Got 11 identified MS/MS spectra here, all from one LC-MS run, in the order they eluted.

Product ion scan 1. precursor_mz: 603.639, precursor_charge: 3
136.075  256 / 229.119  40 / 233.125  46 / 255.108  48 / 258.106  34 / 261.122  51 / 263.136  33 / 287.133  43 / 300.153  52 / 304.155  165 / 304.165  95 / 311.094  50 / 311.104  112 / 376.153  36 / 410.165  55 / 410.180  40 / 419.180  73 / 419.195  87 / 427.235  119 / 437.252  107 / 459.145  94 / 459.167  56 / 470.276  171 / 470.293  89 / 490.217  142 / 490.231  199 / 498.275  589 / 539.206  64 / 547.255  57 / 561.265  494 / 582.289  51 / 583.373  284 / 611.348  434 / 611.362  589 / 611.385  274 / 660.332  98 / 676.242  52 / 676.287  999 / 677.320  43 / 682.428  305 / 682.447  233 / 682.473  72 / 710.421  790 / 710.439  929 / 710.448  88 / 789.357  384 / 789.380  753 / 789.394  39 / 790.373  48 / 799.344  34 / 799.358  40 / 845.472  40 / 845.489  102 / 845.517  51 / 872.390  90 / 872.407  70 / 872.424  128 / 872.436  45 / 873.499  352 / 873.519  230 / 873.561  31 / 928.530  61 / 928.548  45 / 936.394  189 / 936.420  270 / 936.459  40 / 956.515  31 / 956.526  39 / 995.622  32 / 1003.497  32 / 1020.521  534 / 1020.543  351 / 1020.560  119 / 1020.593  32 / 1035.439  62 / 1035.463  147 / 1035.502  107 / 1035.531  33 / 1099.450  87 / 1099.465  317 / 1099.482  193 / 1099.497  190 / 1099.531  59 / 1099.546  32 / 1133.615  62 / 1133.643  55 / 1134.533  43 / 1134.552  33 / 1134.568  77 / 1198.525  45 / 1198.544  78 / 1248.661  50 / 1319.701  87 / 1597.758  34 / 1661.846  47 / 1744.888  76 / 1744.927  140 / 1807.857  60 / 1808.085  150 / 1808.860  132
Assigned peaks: y2+ +RE (304.17), y3+ +D (419.20), y4+ +A (490.23), y5+ +A (561.27), y6+ +D (676.29), y7+ +I (789.38), y8+ +M[+15.9949] (936.42), y9+ +Y (1099.47), y10+ +V (1198.54), b4+ (427.24), b5+ +A (498.28), b6+ +I (611.36), b7+ +V (710.44), b8+ +Y (873.50), b8++ (437.25), b9+ +M[+15.9949] (1020.52), b10+ +I (1133.62), b11+ +D (1248.66), b12+ +A (1319.70), b12++ (660.33), b15+ +ADR (1661.85), y2-NH3+ (287.13), y8-CH4SO+ (872.41), y9-CH4SO+ (1035.46), y10-CH4SO+ (1134.55), b9-CH4SO+ (956.53), b9-NH3+ (1003.50), a6+ (583.37), a7+ (682.45), ID internal (229.12), DAA internal (258.11), VY internal (263.14), IDA internal (300.15), YM[+15.9949] internal (311.10), M[+15.9949]ID internal (376.15), VYM[+15.9949] internal (410.18), imm(Y) (136.08), y7+ M+1 (790.37)
Candidate peptides:
1. RGVNAIVYM[+15.9949]IDAADRE, almost certain
Calculated monoisotopic mass: 1807.8887 Da
Backbone bonds with an ion: 12 of 15
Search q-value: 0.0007
Protein: ADP-ribosylation factor-like protein 8B (ARL8B, Q9NVJ2)

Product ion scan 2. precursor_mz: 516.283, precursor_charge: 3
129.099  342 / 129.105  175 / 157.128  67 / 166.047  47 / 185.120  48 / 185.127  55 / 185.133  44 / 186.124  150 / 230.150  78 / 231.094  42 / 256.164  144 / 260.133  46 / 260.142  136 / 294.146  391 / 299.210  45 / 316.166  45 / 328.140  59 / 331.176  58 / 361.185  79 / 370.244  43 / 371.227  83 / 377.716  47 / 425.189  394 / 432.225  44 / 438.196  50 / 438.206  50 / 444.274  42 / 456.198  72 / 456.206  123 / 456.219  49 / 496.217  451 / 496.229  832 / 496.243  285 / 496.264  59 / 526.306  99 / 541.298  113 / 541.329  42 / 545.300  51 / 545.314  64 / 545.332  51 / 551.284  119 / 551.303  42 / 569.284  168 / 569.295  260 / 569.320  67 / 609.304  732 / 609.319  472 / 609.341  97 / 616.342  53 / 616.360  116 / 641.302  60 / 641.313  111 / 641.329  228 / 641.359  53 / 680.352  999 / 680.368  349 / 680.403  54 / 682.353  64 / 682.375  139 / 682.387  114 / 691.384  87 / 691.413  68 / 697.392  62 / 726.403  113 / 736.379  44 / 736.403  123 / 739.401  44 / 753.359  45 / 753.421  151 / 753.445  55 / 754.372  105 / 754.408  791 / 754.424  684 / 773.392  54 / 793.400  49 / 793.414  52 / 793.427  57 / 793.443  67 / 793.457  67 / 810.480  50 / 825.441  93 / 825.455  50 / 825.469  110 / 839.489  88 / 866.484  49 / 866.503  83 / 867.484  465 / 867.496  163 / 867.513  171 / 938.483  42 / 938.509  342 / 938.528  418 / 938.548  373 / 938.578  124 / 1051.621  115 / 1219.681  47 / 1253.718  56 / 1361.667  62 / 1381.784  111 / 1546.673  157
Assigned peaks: y1+ +M[+15.9949] (166.05), y2+ +K (294.15), y3+ +M (425.19), y4+ +A (496.23), y5+ +L (609.30), y6+ +A (680.35), y7+ +I (793.43), y13+ (1361.67), b2+ +GK (186.12), b7+ (641.33), b8+ +L (754.41), b8++ (377.72), b9+ +I (867.50), b10+ +A (938.53), b11+ +L (1051.62), b11++ (526.31), b13+ +AM (1253.72), b14+ +K (1381.78), b14++ (691.38), y2-CH4SO+ (230.15), y3-CH4SO+ (361.19), y4-CH4SO+ (432.23), y5-CH4SO+ (545.31), y6-CH4SO+ (616.34), b5-NH3+ (496.24), b8-H2O+ (736.40), b14-H2O++ (682.39), a8+ (726.40), a9+ (839.49), AL internal (185.13), TE internal (231.09), ALA internal (256.16), MK internal (260.14), LAM internal (316.17), AMK internal (331.18), PTEGA internal (456.21), PTEGAL internal (569.30)
Candidate peptides:
1. GKPTEGALIALAMKM[+15.9949], highly likely
Calculated monoisotopic mass: 1545.8259 Da
Backbone bonds with an ion: 9 of 14
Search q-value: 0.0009
Protein: Calcium-transporting ATPase type 2C member 1 (ATP2C1, P98194)

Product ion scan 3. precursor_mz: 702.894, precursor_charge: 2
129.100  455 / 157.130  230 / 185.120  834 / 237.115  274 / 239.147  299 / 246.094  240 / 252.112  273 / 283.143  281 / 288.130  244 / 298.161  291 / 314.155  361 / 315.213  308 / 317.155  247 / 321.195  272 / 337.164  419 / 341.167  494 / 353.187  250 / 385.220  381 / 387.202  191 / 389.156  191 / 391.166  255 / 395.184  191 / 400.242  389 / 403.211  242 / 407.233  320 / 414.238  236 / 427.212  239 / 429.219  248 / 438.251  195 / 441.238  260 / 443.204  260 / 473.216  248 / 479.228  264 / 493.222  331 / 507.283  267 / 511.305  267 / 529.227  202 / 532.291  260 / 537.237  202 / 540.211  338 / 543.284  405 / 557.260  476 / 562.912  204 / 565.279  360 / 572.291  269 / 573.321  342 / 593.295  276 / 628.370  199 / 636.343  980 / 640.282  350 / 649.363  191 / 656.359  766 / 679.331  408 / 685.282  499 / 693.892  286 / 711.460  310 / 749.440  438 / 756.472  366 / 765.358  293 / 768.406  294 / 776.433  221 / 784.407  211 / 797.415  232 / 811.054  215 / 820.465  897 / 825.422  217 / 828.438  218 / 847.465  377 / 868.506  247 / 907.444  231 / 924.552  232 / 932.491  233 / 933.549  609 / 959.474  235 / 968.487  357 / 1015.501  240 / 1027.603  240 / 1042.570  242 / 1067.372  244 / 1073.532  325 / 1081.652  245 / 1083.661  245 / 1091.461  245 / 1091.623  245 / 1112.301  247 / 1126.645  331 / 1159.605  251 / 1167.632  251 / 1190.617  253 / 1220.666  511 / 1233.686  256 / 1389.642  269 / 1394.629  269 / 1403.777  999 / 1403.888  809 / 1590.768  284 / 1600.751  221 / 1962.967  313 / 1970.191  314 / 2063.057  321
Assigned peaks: y3+ +KM[+15.9949]L (407.23), y6+ +ATG (636.34), y7+ +I (749.44), y8+ +A (820.47), y9+ +I (933.55), y11+ +SA (1091.62), y12+ +E (1220.67), b7+ (656.36), b12+ (1126.65), y8-CH4SO+ (756.47), a2+ (157.13), a7+ (628.37), precursor-H2O++ (693.89)
Candidate peptides:
1. ALESAIAIATGKM[+15.9949]L, almost certain
Calculated monoisotopic mass: 1403.7694 Da
Backbone bonds with an ion: 8 of 13
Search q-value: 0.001
Protein: Pro-cathepsin H (CTSH, P09668)

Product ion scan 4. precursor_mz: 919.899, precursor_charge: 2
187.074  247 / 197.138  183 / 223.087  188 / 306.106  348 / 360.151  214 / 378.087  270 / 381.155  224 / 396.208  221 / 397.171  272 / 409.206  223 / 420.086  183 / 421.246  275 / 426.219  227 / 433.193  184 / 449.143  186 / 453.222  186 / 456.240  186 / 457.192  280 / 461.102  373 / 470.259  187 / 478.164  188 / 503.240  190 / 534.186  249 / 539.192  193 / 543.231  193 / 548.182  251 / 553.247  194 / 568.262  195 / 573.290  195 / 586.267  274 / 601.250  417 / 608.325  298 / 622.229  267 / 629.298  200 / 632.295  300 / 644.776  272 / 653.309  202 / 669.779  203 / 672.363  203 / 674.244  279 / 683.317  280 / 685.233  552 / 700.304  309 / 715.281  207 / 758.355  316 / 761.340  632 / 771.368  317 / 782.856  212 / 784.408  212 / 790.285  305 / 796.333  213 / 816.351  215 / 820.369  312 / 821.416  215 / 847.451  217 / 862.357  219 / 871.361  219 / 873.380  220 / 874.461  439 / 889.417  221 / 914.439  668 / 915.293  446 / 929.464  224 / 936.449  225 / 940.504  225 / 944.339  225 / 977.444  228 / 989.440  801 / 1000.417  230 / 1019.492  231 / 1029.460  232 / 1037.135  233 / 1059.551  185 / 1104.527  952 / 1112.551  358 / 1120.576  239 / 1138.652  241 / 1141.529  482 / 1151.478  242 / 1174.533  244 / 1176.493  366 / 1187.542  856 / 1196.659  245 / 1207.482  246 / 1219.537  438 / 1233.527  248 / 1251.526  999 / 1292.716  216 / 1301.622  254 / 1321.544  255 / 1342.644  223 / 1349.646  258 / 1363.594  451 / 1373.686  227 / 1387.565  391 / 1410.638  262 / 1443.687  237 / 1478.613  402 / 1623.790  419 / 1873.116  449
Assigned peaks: y6+ (632.30), y7+ +E (761.34), y8+ +I (874.46), y9+ +D (989.44), y11+ +M[+15.9949]D (1251.53), y13+ +NL (1478.61), b11+ (1207.48), b12+ +R (1363.59), y11-H2O+ (1233.53), b14-H2O++ (758.36), b15-NH3++ (816.35), b16-H2O++ (873.38)
Candidate peptides:
1. GSTDNLM[+15.9949]DDIERAVDDG, highly likely
Calculated monoisotopic mass: 1837.7636 Da
Backbone bonds with an ion: 7 of 16
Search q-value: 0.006
Protein: T-complex protein 1 subunit theta (CCT8, P50990)

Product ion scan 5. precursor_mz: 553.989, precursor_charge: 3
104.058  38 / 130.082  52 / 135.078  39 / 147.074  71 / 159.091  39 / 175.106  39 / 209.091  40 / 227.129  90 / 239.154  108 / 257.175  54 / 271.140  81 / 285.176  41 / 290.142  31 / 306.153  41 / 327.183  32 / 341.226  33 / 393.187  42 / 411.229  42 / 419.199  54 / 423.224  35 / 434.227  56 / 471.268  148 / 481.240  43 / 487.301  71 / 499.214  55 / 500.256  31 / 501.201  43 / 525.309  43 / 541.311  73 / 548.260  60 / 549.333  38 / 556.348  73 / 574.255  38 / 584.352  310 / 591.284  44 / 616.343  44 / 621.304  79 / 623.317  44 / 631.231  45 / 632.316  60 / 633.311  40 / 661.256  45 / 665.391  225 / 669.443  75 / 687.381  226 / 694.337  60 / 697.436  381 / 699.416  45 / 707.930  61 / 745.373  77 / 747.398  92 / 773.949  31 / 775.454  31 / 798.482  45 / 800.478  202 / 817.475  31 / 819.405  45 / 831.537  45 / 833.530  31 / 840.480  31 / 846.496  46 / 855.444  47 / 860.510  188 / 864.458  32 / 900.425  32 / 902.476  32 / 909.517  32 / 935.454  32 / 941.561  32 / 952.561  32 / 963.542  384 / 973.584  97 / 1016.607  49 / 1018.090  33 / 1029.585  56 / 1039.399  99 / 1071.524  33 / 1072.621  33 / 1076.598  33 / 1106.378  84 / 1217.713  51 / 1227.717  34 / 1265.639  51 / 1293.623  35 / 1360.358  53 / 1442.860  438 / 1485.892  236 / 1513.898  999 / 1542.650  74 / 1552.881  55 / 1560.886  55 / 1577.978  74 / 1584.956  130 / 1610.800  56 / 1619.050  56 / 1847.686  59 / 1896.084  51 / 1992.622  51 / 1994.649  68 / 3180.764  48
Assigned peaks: y2+ +AG (147.07), y6+ (616.34), y7+ +A (687.38), y8+ +L (800.48), y9+ +Y (963.54), y10+ +I (1076.60), b4+ (471.27), b5+ +L (584.35), b6+ +I (697.44), b7+ +Y (860.51), b8+ +L (973.58), b8++ (487.30), b11++ +ARE (665.39), b12+ +L (1442.86), b13+ +A (1513.90), b14+ +A (1584.96), b4-H2O++ (227.13), a6+ (669.44), a13+ (1485.89), QVL internal (341.23)
Candidate peptides:
1. SRQVLIYLARELAAG, almost certain
Calculated monoisotopic mass: 1658.9468 Da
Backbone bonds with an ion: 10 of 14
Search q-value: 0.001
Protein: Carboxypeptidase D (CPD, O75976)

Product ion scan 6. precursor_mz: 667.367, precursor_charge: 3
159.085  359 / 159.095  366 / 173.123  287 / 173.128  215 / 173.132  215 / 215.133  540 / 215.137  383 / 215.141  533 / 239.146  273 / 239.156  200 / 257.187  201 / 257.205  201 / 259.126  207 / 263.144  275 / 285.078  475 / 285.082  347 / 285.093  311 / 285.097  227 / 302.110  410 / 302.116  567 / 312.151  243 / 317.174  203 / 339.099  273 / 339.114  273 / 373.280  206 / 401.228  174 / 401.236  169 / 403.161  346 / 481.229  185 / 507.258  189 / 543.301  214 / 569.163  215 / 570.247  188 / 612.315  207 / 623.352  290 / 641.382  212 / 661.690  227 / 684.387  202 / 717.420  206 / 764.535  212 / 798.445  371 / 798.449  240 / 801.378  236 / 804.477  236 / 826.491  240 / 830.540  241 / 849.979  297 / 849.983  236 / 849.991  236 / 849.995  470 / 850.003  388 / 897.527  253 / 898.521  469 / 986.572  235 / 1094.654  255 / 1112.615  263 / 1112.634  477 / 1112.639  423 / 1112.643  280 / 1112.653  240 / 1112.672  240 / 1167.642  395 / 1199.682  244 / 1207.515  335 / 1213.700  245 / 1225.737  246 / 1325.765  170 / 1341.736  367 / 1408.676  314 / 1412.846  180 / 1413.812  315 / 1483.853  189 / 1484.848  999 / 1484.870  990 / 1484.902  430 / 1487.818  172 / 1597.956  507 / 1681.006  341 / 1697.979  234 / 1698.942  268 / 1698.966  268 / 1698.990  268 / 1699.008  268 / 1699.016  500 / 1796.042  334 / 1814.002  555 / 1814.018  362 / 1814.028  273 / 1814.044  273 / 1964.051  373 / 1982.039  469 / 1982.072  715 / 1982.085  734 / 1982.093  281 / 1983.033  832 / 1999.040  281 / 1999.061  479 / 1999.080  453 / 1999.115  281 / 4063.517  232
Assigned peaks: y2+ +PV (215.14), y7+ (798.45), y8+ +V (897.53), y10+ +SK (1112.64), y11+ +L (1225.74), y13+ +ST (1413.81), y14+ +A (1484.85), y15+ +L (1597.96), y16+ +T (1698.97), y16++ (849.99), y17+ +D (1814.00), b2+ +WD (302.12), b3+ +T (403.16), b13+ (1487.82), y10-H2O+ (1094.65), y16-H2O+ (1681.01), y17-H2O+ (1796.04), y17-H2O++ (898.52), b10-H2O++ (543.30), b12-NH3+ (1341.74), a1+ (159.10), precursor-NH3+++ (661.69)
Candidate peptides:
1. WDTLASTLSKVREQLGPV, almost certain
Calculated monoisotopic mass: 1999.0738 Da
Backbone bonds with an ion: 11 of 17
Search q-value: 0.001
Protein: Apolipoprotein A-I (APOA1, P15497)

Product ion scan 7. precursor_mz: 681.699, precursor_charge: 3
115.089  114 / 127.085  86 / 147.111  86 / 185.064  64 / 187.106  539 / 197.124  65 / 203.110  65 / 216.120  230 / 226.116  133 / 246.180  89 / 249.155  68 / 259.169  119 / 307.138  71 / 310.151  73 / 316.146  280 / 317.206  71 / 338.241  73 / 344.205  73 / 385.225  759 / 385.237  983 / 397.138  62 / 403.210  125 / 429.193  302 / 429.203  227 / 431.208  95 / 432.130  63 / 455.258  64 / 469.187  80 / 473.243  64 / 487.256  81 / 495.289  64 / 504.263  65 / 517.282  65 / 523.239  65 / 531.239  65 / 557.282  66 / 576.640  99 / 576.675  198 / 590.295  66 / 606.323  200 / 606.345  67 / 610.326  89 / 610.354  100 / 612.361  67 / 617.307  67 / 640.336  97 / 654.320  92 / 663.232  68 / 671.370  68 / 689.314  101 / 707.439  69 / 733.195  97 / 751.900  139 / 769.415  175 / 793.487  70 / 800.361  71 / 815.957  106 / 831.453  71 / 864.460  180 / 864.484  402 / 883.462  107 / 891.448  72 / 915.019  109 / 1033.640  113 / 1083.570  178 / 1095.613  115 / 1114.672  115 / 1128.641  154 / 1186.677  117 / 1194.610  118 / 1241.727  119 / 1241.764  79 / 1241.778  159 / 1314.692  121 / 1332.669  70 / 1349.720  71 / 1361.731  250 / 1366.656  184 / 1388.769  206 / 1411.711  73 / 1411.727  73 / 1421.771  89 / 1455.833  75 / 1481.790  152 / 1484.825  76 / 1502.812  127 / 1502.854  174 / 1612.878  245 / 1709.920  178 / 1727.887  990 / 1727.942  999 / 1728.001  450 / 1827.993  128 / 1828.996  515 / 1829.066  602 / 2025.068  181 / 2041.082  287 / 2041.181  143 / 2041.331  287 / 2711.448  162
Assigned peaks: y1+ +K (147.11), y2+ +V (246.18), y3+ +A (317.21), y5+ +AE (517.28), y7+ +GD (689.31), y11+ (1128.64), y12+ +L (1241.73), y13+ +F (1388.77), y14+ +N (1502.81), y14++ (751.90), y15++ +Q (815.96), y16+ +P (1727.94), y16++ (864.48), y16+++ (576.64), y17+ +T (1829.00), y17++ (915.02), y17+++ (610.33), b3+ +DVT (316.15), b13+ (1411.73), y12-H2O++ (612.36), y14-H2O+ (1484.83), y15-H2O+ (1612.88), y16-H2O+ (1709.92), b5-H2O+ (523.24), a2+ (187.11)
Candidate peptides:
1. DVTPQNFLAVLRGDAEAVK, almost certain
Calculated monoisotopic mass: 2042.0797 Da
Backbone bonds with an ion: 13 of 18
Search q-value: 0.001
Protein: Legumain (LGMN, Q99538)

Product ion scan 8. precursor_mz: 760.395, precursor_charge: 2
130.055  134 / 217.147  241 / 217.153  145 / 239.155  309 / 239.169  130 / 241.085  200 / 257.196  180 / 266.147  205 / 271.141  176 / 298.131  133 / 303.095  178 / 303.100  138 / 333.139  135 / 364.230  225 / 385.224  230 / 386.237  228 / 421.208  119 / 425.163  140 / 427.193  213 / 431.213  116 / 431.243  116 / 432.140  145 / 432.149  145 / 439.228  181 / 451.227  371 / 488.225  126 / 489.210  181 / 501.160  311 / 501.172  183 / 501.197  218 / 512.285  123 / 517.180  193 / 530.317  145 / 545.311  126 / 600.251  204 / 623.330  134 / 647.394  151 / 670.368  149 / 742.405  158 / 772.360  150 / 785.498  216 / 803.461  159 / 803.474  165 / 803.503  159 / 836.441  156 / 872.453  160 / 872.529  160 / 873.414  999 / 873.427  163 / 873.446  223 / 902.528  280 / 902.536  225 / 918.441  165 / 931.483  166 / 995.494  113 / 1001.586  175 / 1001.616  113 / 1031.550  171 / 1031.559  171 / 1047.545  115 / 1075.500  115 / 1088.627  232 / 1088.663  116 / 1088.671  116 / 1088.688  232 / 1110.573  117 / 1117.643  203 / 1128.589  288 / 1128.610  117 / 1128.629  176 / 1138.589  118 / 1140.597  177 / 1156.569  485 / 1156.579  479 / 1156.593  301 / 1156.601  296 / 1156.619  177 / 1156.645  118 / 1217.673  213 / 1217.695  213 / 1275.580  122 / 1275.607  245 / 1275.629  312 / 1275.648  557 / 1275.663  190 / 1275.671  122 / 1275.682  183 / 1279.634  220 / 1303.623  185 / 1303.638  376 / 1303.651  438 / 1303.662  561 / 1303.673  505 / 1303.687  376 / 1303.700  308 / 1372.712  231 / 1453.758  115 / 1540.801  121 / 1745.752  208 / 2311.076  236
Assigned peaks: y2+ +VV (217.15), y3+ +F (364.23), y6+ +PSV (647.39), y7+ +R (803.47), y8+ +V (902.54), y9+ +V (1001.62), y10+ +S (1088.66), y11+ +E (1217.70), b2+ +[+42.0106]-ME (303.10), b3+ +E (432.14), b7+ (873.41), b10+ +PSV (1156.57), b11+ +F (1303.64), y7-H2O+ (785.50), b4-H2O+ (501.16), b5-H2O+ (600.25), b10-H2O+ (1138.59), a10+ (1128.59), a11+ (1275.65)
Candidate peptides:
1. [+42.0106]-MEESVVRPSVFVV, almost certain
Calculated monoisotopic mass: 1518.7752 Da
Backbone bonds with an ion: 8 of 12
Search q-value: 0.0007
Protein: Tumor necrosis factor ligand superfamily member 14 (TNFSF14, O43557)

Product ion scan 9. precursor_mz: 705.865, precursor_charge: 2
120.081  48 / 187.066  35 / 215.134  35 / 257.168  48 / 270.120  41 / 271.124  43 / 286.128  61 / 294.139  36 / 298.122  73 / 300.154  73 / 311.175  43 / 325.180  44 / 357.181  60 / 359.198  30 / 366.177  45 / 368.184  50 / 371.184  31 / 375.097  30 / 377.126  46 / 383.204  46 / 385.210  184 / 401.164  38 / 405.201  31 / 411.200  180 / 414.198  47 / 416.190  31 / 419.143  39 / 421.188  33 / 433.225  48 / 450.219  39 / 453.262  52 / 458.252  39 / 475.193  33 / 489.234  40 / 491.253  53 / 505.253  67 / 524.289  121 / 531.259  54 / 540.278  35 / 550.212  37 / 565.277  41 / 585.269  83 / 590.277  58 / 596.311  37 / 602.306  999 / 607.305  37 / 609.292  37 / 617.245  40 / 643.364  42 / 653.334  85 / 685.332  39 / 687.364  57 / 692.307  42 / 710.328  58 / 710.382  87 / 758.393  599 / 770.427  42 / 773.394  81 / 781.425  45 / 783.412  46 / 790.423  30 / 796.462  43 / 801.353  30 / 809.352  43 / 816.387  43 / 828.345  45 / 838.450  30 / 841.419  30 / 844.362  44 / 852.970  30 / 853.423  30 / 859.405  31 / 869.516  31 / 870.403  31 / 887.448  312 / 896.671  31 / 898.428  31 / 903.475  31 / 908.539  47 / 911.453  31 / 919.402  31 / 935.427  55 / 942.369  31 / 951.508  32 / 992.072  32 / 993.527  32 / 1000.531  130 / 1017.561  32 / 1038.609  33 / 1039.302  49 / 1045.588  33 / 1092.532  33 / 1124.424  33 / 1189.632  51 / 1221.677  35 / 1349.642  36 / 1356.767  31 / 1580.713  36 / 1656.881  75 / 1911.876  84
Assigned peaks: y4+ (505.25), y5+ +P (602.31), y7+ +GV (758.39), y8+ +E (887.45), y9+ +L (1000.53), b2+ +[-17.0265]-QW (298.12), b3+ +L (411.20), b4+ +L (524.29), b5+ +E (653.33), b6+ +G (710.33), y3-NH3+ (357.18), y5-NH3+ (585.27), y7-NH3++ (371.18), y8-NH3+ (870.40), a2+ (270.12), a3+ (383.20), LEG internal (300.15)
Candidate peptides:
1. [-17.0265]-QWLLEGVPMRQA, almost certain
Calculated monoisotopic mass: 1409.7126 Da
Backbone bonds with an ion: 7 of 11
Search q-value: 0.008
Protein: B-cell receptor CD22 (CD22, P20273)

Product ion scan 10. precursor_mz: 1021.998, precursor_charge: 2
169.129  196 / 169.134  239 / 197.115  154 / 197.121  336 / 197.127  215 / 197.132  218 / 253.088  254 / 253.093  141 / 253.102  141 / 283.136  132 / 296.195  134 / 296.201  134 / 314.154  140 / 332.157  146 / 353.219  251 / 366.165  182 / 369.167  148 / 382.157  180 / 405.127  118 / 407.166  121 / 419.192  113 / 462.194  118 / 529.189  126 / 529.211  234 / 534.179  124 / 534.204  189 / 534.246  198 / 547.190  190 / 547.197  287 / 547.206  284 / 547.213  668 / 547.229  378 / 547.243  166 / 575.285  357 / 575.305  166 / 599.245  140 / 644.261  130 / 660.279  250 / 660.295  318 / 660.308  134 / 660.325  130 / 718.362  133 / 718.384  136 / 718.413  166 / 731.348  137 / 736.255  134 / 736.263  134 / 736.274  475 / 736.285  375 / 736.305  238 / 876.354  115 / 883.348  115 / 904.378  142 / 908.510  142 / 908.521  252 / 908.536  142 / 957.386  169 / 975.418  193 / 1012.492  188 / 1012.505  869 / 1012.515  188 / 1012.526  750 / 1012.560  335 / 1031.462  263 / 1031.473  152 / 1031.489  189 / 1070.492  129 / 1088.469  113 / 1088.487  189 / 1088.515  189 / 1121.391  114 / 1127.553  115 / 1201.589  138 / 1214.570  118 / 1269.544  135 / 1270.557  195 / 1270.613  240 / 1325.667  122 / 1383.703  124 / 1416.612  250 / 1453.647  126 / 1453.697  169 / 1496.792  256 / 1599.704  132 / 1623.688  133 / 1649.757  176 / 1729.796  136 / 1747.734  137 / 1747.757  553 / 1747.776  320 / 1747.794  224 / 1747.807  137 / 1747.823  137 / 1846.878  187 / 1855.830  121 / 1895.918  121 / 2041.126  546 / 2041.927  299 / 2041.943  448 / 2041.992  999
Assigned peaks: y4+ (547.21), y5+ +I (660.30), y9+ (1012.51), y10+ +D (1127.55), y11+ +S (1214.57), y13+ +SD (1416.61), y16+ +PSF (1747.78), y17+ +V (1846.88), b2+ +VP (197.13), b3+ +V (296.20), b10+ (1031.47), b13+ +PAA (1270.61), b14+ +I (1383.70), b15+ +I (1496.79), b18+ +HDF (1895.92), y4-H2O+ (529.21), y16-H2O+ (1729.80), a2+ (169.13), PSF-H2O internal (314.15), PSF internal (332.16), PAAI internal (353.22), SDSD internal (405.13), PSFS internal (419.19)
Candidate peptides:
1. VPVPSFSDSDPAAIIHDFE, almost certain
Calculated monoisotopic mass: 2041.9633 Da
Backbone bonds with an ion: 10 of 18
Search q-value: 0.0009
Protein: Integral membrane protein 2A (ITM2A, O43736)

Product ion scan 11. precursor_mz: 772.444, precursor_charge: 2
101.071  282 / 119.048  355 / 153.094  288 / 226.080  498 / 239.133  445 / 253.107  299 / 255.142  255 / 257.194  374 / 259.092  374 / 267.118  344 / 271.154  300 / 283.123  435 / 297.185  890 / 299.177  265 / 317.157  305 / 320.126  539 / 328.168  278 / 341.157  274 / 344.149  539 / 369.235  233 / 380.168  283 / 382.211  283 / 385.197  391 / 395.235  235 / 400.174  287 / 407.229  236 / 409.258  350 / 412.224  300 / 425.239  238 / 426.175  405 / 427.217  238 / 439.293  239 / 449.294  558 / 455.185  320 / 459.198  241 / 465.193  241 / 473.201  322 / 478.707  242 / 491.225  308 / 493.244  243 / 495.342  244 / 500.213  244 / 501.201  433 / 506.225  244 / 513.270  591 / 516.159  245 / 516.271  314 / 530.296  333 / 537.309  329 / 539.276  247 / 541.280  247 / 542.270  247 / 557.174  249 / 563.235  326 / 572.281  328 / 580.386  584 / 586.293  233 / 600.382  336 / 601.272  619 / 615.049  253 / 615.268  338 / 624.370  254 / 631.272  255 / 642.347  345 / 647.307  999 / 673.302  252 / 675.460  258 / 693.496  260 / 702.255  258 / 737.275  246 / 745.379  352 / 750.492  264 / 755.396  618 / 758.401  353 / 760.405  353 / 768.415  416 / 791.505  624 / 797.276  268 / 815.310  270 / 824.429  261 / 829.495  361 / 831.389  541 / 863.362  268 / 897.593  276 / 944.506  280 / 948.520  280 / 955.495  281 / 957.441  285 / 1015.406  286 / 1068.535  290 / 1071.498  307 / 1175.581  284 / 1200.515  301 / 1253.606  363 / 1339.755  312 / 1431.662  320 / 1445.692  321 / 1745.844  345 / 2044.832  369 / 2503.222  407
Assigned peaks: y6+ (600.38), y9+ +ILA (897.59), y9++ (449.29), b3+ +DDL (344.15), b4+ +F (491.23), b6+ +GV (647.31), b7+ +I (760.41), b9+ +LA (944.51), b13+ (1339.76), b4-H2O+ (473.20)
Candidate peptides:
1. DDLFGVILAPAKVVS, highly likely
Calculated monoisotopic mass: 1542.8657 Da
Backbone bonds with an ion: 6 of 14
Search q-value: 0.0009
Protein: Solute carrier family 12 member 9 (SLC12A9, Q9BXP2)

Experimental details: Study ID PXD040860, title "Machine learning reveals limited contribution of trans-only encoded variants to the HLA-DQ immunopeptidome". Sample origin: Homo sapiens. Sample conditions: run type: fraction series; strain: IHW09013; material: HLA-homozygous B lymphoblastoid cells; medium: RPMI with 15% fetal bovine serum and sodium pyruvate; extract: HLA-DQ-bound peptides (SPVL3 antibody affinity eluate); fraction: RP-HPLC fraction 26. The analysis was done without digesting the sample with a protease. These spectra were measured on TripleTOF 5600.